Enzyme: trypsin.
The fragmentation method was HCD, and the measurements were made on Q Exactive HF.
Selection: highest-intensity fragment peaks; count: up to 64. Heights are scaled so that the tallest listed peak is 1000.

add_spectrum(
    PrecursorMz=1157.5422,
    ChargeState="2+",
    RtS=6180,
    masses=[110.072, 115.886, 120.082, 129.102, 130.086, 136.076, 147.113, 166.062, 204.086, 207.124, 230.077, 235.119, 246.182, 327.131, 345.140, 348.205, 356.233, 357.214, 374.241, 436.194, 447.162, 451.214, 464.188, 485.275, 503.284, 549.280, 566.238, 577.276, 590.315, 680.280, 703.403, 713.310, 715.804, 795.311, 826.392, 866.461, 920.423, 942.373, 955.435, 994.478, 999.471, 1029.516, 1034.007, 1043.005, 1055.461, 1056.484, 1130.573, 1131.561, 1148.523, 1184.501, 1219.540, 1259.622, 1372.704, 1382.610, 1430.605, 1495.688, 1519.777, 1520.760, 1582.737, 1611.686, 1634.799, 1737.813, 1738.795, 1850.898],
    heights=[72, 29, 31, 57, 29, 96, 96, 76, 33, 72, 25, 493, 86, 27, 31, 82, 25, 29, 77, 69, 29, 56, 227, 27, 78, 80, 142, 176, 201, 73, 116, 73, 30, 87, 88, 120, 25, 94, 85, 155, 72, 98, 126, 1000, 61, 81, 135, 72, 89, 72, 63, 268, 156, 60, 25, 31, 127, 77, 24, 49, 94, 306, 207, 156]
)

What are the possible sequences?
NDPHLCDFIETYYLSEQVK
How sure: 0.99

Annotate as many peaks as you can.
1043.005 [y17(2+)] | 235.119 [internal-PH] | 1737.813 [y14] | 1259.622 [y10] | 464.188 [b4] | 590.315 [y5] | 577.276 [b5] | 1850.898 [y15] | 1372.704 [y11] | 994.478 [y16(2+)] | 566.238 [internal-PHLCD] | 1130.573 [y9] | 1519.777 [y12] | 1034.007 [y17-H2O(2+)] | 866.461 [y7] | 703.403 [y6] | 1029.516 [y8] | 136.076 [Imm-Y] | 147.113 [y1] | 942.373 [b8] | 1634.799 [y13] | 1148.523 [precursor-H2O(2+)] | 795.311 [b7] | 246.182 [y2] | 348.205 [internal-PHL] | 549.280 [a5] | 503.284 [y4] | 374.241 [y3] | 713.310 [internal-PHLCDF] | 680.280 [b6] | 207.124 [internal-PH-CO] | 110.072 [Imm-H] | 1184.501 [b10] | 436.194 [a4] | 1055.461 [b9] | 129.102 [y1-H2O] | 451.214 [internal-PHLC] | 1611.686 [b13] | 345.140 [internal-SEQ] | 120.082 [Imm-F] | 715.804 [b12-H2O(2+)] | 130.086 [y1-NH3] | 447.162 [b4-NH3] | 357.214 [y3-NH3] | 327.131 [b3] | 485.275 [y4-H2O] | 230.077 [b2] | 356.233 [y3-H2O] | 1430.605 [b12-H2O]

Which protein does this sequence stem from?
Ferritin heavy chain (Fth1, P09528), residues 126 to 144.